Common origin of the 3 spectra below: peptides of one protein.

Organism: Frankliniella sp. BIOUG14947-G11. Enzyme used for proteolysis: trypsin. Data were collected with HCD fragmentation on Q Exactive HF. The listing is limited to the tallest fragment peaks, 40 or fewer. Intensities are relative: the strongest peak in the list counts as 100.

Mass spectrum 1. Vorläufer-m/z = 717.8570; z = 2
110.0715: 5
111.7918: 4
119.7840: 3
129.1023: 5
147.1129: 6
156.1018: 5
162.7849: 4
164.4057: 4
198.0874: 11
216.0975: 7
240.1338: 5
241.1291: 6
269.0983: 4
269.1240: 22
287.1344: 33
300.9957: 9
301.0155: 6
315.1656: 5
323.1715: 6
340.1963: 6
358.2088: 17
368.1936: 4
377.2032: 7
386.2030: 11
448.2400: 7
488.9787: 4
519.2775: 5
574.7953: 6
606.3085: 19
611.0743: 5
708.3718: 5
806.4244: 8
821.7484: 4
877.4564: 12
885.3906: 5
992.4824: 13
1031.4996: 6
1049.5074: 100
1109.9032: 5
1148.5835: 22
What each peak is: y1-18 129.1023 | y1 147.1129 | b3-18 198.0874 | b3 216.0975 | b4-18 269.1240 | b4 287.1344 | internal GSAV 315.1656 | a5 358.2088 | b5-18 368.1936 | y3 377.2032 | b5 386.2030 | y4 448.2400 | y5 519.2775 | y11^2 574.7953 | y6 606.3085 | y7 806.4244 | y8 877.4564 | y9 992.4824 | y10-18 1031.4996 | y10 1049.5074 | y11 1148.5835
Ranked matches:
* AGSAVGDAK(+72.02)SAATEK, strong

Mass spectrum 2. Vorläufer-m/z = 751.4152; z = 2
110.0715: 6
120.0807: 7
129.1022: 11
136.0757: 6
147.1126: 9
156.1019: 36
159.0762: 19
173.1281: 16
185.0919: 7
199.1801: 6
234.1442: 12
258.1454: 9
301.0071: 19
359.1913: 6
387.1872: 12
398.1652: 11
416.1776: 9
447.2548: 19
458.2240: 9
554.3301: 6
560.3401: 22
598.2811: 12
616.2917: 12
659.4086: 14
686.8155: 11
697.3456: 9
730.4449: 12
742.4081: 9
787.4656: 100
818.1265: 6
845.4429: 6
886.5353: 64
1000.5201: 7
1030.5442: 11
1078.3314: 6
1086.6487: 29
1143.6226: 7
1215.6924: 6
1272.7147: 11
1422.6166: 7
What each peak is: y1-18 129.1022 | y1 147.1126 | b2 159.0762 | y2 234.1442 | internal GEK(+72.02) 387.1872 | b5-18 398.1652 | b5 416.1776 | y5 447.2548 | internal AGEK(+72.02) 458.2240 | y6 560.3401 | b6-18 598.2811 | b6 616.2917 | y7 659.4086 | b7-18 697.3456 | y8 730.4449 | p-18^2 742.4081 | y9 787.4656 | y10 886.5353 | y11 1086.6487 | y12 1215.6924 | y13 1272.7147
Ranked matches:
* SAAGEK(+72.02)VGAVLGGVSK, strong

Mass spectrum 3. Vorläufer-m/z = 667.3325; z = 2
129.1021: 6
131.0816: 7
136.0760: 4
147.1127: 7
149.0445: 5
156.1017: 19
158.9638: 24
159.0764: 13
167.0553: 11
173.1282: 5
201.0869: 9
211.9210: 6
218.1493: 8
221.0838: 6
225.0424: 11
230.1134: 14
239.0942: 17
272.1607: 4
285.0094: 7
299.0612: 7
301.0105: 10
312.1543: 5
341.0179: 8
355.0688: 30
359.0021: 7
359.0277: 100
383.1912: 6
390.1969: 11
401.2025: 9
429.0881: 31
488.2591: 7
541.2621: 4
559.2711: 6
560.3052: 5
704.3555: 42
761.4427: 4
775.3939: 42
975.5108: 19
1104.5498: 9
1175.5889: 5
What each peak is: y1-18 129.1021 | a2 131.0816 | y1 147.1127 | b2 159.0764 | y2 218.1493 | b3 230.1134 | internal AEK(+72.02)-18 383.1912 | y4 390.1969 | internal AEK(+72.02) 401.2025 | y10^2 488.2591 | b5-18 541.2621 | b5 559.2711 | y6 560.3052 | y8 704.3555 | y9 775.3939 | y10 975.5108 | y11 1104.5498 | y12 1175.5889
Ranked matches:
* SAAEK(+72.02)AGSAVGDAK, strong

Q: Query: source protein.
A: Protein DR_1172 (LOC113208825, A0A9C6XBT0, Frankliniella occidentalis).

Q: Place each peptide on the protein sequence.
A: SAAEKAGSAVGDAK (145-158), AGSAVGDAKSAATEK (150-164), SAAGEKVGAVLGGVSK (408-423).

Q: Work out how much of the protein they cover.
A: 8% of the protein: 36 of 465 residues.